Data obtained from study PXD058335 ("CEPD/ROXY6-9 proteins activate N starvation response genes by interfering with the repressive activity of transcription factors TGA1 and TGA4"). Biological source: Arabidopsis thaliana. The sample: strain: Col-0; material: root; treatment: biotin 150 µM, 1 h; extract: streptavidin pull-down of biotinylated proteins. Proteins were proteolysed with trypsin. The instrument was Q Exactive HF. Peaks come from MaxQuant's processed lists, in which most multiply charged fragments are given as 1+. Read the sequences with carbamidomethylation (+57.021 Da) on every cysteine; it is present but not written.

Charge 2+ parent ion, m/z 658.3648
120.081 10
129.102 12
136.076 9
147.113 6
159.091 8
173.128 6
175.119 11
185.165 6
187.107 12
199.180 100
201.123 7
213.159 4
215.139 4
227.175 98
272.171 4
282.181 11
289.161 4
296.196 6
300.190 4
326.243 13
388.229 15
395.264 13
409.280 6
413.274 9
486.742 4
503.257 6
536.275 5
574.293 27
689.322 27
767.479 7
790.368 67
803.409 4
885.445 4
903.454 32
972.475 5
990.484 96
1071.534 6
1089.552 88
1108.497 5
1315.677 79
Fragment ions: 175.119 = y1 | 289.161 = y2 | 388.229 = y3 | 503.257 = y4 | 574.293 = y5 | 689.322 = y6 | 790.368 = y7 | 903.454 = y8 | 990.484 = y9 | 1089.552 = y10 | 227.175 = b2 | 326.243 = b3 | 413.274 = b4 | 885.445 = y8-H2O | 972.475 = y9-H2O | 486.742 = y9-H2O^2 | 1071.534 = y10-H2O | 536.275 = y10-H2O^2 | 395.264 = b4-H2O | 199.180 = a2 | 173.128 = internal SL-CO | 185.165 = internal IV-CO | 187.107 = internal VS | 201.123 = internal SL | 213.159 = internal IV | 215.139 = internal LT | 282.181 = internal IVS-H2O | 300.190 = internal IVS
Possible sequences:
1. LIVSLTDADVNR (prob. 0.99)
Calculated monoisotopic mass: 1314.7143 Da | Error: +0.5 ppm | Explained intensity: 81% | Neutral mass: 1314.715 Da | Order not shown by the fragments: none